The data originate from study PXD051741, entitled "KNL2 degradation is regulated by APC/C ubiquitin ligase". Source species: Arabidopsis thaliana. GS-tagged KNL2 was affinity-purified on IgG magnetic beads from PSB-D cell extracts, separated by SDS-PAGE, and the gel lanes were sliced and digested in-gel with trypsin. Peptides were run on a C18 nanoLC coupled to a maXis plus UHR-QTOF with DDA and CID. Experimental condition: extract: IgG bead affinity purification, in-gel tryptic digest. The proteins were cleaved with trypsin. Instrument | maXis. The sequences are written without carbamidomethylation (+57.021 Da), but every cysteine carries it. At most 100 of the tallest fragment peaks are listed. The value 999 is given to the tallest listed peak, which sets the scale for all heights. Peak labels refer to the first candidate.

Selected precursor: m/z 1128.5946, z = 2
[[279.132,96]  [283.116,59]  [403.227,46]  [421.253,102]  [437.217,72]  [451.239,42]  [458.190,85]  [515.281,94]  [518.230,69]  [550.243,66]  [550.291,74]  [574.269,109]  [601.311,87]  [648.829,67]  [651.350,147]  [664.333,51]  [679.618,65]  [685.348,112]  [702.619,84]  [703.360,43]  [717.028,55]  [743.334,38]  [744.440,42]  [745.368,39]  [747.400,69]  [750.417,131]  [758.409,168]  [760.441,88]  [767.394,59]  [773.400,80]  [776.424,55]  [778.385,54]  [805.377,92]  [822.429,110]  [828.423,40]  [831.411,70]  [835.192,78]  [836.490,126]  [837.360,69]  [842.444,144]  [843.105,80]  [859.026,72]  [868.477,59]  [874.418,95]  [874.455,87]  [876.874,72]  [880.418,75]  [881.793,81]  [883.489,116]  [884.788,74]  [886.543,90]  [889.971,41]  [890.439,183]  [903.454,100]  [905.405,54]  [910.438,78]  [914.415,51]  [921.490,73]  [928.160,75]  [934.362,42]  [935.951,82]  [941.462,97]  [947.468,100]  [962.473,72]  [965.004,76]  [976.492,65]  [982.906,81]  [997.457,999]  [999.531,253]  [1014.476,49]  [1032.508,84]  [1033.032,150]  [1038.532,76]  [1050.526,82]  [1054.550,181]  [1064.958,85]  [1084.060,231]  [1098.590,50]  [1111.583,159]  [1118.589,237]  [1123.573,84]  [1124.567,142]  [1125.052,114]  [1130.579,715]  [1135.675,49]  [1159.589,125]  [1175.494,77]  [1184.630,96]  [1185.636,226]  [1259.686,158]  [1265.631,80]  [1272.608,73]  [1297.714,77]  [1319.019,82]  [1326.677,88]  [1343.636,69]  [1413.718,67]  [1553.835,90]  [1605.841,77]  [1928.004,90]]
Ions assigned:
- y3, 421.253
- y4, 550.291
- y5, 651.350
- y6, 750.417
- y10, 1184.630
- y11, 1297.714
- y13, 1553.835
- y17, 1928.004
- b8, 703.360
- b9, 831.411
- b12, 1159.589
- b16, 1605.841
- y15-H2O(2+), 868.477
- b8-H2O, 685.348
- b10-H2O, 941.462
- b11-H2O, 1054.550
Proposed sequence: GASISSSLQQISVTFVTEFVR (confidence 90%)
Mods: none
Chemical formula: C100H162N26O33
Calculated monoisotopic mass: 2255.1798 Da
Error: -2.3 ppm
Intensity explained: 15%
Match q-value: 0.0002
Measured neutral mass: 2255.175 Da